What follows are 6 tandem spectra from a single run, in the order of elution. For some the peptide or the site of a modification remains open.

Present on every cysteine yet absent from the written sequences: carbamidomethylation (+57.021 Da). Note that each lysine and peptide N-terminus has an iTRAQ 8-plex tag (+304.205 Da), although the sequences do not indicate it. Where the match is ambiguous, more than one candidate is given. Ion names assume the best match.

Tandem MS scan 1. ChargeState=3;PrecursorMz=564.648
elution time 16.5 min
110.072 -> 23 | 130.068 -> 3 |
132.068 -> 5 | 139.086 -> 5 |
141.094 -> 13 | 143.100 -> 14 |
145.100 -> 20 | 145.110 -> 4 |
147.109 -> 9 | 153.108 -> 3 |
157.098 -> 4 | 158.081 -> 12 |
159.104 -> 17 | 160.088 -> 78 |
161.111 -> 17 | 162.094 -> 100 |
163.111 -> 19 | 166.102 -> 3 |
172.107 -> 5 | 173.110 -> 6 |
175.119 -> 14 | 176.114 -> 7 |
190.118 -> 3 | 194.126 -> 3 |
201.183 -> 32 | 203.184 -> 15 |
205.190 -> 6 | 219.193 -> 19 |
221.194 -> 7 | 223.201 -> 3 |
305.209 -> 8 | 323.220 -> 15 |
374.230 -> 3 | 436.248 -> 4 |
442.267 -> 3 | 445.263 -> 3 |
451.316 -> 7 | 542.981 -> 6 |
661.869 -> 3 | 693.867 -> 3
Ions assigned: immonium H 110.072 | y(1) 175.119 | b(1) 442.267
Assignment: HDSPEDVKR via the M+1 peak, 0.20; HLASMRYTPVGR, 0.05
Another sequence also explains some of the peaks.

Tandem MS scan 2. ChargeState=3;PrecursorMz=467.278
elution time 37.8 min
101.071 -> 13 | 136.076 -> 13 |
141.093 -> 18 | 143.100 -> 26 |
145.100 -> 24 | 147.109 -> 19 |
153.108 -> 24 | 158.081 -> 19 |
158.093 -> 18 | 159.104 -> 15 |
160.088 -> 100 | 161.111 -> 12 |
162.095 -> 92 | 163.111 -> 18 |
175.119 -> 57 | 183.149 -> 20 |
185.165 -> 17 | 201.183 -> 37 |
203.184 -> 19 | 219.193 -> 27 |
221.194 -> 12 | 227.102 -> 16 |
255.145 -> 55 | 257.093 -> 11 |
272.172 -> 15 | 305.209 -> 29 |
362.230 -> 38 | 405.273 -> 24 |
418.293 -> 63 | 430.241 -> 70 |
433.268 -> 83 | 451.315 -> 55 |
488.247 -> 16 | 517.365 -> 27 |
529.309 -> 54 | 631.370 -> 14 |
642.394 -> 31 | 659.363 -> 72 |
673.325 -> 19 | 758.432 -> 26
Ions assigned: y(1)-NH3 158.093 | y(1) 175.119 | internal PE 227.102 | y(2)-NH3 255.145 | y(2) 272.172 | b(1) 362.230 | a(2) 405.273 | y(4) 430.241 | b(2) 433.268 | y(5) 529.309 | a(4) 631.370 | y(6) 642.394 | b(4) 659.363 | b(5) 758.432
Assignment: GAPEVLVSAPR, 0.99
Modified residues: only the fixed ones; Source protein: Protein O-glucosyltransferase 3 (POGLUT3, Q7Z4H8)

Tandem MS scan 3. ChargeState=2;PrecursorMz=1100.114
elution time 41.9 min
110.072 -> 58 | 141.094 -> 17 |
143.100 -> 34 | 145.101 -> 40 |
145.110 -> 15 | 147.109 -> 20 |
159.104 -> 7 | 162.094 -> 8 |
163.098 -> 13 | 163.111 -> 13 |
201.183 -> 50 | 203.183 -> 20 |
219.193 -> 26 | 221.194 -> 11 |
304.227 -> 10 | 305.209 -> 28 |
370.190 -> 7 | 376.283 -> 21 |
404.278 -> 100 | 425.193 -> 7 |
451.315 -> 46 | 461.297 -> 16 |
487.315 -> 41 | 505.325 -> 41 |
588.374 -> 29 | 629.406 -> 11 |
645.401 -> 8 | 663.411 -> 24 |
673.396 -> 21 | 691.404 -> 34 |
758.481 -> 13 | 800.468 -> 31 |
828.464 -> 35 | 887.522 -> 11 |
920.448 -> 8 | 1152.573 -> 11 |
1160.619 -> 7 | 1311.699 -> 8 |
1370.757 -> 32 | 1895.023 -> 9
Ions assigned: immonium H 110.072 | intact tag 305.209 | a(1) 376.283 | b(1) 404.278 | internal TWH 425.193 | y(1) 451.315 | b(2)-H2O 487.315 | b(2) 505.325 | y(2) 588.374 | a(3) 663.411 | b(3)-H2O 673.396 | b(3) 691.404 | y(4) 758.481 | a(4) 800.468 | b(4) 828.464 | y(5) 887.522 | y(8) 1160.619 | b(9) 1311.699 | y(10) 1370.757
Assignment: VTWHPLSADEGLHK via the M+1 peak, 0.99
Modified residues: only the fixed ones; Source protein: Collagen alpha-1(XIV) chain (COL14A1, Q05707)

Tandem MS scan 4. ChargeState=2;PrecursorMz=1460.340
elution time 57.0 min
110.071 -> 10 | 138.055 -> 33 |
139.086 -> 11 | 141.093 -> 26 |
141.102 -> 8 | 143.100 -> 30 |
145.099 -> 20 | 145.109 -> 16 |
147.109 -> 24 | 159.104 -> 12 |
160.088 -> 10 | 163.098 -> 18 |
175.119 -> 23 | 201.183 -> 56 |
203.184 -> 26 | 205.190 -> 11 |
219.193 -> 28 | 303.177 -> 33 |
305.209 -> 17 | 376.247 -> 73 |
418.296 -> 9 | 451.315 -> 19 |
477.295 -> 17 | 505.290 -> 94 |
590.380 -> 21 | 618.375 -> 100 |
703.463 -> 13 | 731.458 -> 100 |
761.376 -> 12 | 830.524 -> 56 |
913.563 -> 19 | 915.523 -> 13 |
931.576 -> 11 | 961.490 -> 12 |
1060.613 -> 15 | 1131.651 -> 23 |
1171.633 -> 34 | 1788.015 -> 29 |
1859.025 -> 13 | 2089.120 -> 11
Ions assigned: y(1) 175.119 | y(2) 303.177 | intact tag 305.209 | b(1) 376.247 | a(2) 477.295 | b(2) 505.290 | a(3) 590.380 | b(3) 618.375 | a(4) 703.463 | b(4) 731.458 | y(6) 761.376 | b(5) 830.524 | b(6)-H2O 913.563 | b(6) 931.576 | y(8) 961.490 | b(7) 1060.613 | b(8) 1131.651 | y(10) 1171.633 | y(13) 1788.015 | y(16) 2089.120
Assignment: AELLVTEAPSKPITVTVEEQR via the M+1 peak, 0.99
Modified residues: only the fixed ones; Source protein: Basement membrane-specific heparan sulfate proteoglycan core protein (HSPG2, P98160)

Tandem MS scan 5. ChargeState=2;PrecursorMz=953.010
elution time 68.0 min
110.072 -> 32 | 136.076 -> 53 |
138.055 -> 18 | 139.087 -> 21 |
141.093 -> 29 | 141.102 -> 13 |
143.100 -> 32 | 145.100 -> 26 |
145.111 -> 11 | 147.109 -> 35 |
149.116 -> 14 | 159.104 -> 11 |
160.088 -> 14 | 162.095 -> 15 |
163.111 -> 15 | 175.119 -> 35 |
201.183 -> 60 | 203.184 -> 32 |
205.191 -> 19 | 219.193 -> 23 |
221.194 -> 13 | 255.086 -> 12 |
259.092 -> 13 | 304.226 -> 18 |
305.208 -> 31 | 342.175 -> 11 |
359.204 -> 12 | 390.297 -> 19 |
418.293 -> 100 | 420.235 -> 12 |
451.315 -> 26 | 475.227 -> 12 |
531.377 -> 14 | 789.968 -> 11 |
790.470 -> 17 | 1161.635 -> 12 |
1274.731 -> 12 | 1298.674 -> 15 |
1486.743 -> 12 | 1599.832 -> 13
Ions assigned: immonium Y 136.076 | y(1) 175.119 | y(3)-NH3 342.175 | y(3) 359.204 | a(1) 390.297 | b(1) 418.293 | y(13) 1486.743
Assignment: LMSINYLGSVYPSR via the M+1 peak, 0.50

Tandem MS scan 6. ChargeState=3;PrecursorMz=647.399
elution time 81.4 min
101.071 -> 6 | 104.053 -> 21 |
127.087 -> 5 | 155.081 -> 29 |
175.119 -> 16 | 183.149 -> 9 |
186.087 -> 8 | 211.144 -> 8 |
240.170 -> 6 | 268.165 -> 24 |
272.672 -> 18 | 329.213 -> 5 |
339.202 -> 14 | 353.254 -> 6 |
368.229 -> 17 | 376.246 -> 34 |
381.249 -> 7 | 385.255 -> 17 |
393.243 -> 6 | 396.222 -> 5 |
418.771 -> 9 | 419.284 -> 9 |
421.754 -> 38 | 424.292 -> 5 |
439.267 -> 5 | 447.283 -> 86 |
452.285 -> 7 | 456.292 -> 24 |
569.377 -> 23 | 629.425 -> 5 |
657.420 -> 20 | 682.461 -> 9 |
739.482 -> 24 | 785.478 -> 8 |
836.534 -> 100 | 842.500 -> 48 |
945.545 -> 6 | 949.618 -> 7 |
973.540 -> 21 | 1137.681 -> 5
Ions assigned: immonium Q 101.071 | y(1) 175.119 | b(1) 376.246 | y(4)++ 418.771 | y(4) 836.534 | y(5) 949.618
Assignment: ASELATLIQTKR via the M+1 peak, 0.35

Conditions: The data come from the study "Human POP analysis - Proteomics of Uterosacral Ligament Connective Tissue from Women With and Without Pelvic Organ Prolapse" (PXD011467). Species sampled: Homo sapiens. The study looks for proteins that differ in uterosacral ligament connective tissue between women with pelvic organ prolapse and control women. Tissue from four prolapse patients and four controls was labelled with iTRAQ, and the labelled samples were pooled and analysed together; candidates were checked by western blot. Recorded for this sample: material: uterosacral ligament connective tissue. Digestion: trypsin. What were the spectra measured on? Q Exactive.